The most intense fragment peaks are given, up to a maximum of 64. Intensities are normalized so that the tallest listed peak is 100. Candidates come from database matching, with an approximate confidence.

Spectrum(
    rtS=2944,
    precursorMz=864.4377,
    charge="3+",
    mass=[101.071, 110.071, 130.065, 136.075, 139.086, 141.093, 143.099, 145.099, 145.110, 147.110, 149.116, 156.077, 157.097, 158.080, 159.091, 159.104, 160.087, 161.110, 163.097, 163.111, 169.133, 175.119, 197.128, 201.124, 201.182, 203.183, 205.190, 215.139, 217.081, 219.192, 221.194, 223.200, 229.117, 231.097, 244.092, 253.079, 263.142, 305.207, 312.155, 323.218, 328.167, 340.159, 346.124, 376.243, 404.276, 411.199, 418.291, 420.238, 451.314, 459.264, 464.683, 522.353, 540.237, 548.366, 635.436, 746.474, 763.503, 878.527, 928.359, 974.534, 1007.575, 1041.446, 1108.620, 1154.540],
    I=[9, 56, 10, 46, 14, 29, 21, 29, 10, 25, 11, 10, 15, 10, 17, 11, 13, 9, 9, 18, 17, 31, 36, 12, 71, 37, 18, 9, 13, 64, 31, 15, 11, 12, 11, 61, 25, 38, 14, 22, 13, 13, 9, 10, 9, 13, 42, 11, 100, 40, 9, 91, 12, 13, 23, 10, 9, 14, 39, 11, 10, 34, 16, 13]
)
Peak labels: {"451.314": "y1 +K[iTRAQ8plex]", "522.353": "y2 +A", "635.436": "y3 +I", "763.503": "y4 +Q", "878.527": "y5 +D", "1007.575": "y6 +E", "1108.620": "y7 +T", "340.159": "b3 +TTH", "411.199": "b4 +A", "540.237": "b5 +E", "928.359": "b9", "464.683": "b9++", "1041.446": "b10 +I", "1154.540": "b11 +L", "746.474": "y4-NH3", "346.124": "internal-TED", "101.071": "imm(Q)", "110.071": "imm(H)"}
Best candidate: TTHAESADDILDTLTEDQIAK[iTRAQ8plex] (confidence 0.99)
Share of listed intensity explained: 32%
Bonds covered: 13 of 20
From protein: Smoothelin domain-containing protein (C7M84_000069, A0A3R7PSG3)
Residues: 2583-2603
Taxon: Penaeus vannamei
Neutral mass: 2590.291 Da
Order taken from the database: T1-H3, S6-D9, D12-L14

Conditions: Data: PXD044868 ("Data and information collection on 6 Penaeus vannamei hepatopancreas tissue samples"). Organism of origin: Penaeus vannamei. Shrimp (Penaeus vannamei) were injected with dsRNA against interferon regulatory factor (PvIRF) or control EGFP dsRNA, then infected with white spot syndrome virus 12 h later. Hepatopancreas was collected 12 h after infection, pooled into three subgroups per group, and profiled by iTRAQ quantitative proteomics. Digestion of the proteins employed trypsin. Acquisition instrument: Q Exactive HF.